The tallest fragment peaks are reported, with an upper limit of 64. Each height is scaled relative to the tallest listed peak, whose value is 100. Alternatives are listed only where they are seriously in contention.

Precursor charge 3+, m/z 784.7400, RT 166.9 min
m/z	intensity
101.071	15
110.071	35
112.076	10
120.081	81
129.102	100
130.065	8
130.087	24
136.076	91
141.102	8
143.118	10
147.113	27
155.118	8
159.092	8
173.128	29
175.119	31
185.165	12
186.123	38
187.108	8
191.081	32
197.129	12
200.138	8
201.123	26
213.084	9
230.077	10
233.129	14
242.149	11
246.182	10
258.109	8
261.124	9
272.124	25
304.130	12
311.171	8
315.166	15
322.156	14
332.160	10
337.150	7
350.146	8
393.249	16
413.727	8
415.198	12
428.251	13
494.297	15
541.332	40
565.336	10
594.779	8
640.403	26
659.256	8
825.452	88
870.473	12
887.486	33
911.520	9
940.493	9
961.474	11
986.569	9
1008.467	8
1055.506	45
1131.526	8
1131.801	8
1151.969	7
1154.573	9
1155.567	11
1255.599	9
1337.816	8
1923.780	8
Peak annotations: y1-H2O = 129.10, immonium Y = 136.08, y7 = 825.45, immonium F = 120.08, y9 = 1055.51, b5 = 541.33, b2 = 186.12, int TV-CO = 173.13, y1 = 147.11, b6 = 640.40, int TV = 201.12, int VGD = 272.12, y1-NH3 = 130.09, y3 = 393.25, immonium Q = 101.07, b3 = 315.17, y4 = 494.30, int PY-CO = 233.13, b4 = 428.25, y3++ = 197.13, y10 isotope = 1155.57, y2 = 246.18, int PYA = 332.16, y5 = 565.34, int PY = 261.12, y10 = 1154.57, b9 = 911.52
Peptide candidates: {"GKEILVGDVGQTVDDPYATFVK as its M+1 isotope": 0.65, "GKEILVGDVGQ(deam)TVDDPYATFVK": 0.20}
Protein match: Cofilin-1 (CFL1, P23528) | Residues: 52-73 | Protein's organism: Homo sapiens | Precursor neutral mass: 2351.198 Da (M+1 peak)

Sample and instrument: The sample derives from Homo sapiens. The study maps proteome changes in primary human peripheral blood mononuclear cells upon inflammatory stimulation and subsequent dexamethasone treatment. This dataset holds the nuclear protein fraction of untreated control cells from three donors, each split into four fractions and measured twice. Experimental condition: material: peripheral blood mononuclear cells; treatment: untreated control; extract: nuclear proteins; method: Q Exactive LC-MS/MS. The fragmentation method was HCD.